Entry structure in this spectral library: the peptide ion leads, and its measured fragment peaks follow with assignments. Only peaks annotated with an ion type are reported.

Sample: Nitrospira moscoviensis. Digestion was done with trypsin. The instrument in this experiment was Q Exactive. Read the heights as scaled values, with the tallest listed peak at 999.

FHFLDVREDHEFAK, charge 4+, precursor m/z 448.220
129.102 697 y1-H2O+
130.086 327 y1-NH3+
147.112 398 y1+
183.111 92 y3++
200.138 63 y2-H2O+
201.122 135 y2-NH3+
218.148 234 y2+
257.139 414 a2+
285.133 999 b2+
365.216 195 y3+
377.522 453 y9+++
432.202 170 b3+
476.251 66 y4-H2O+
494.260 66 y4+
500.243 280 internal DVRE
513.240 221 internal HFLD
565.785 185 y9++
571.769 81 b9-NH3++
623.289 80 y10++
How sure: confident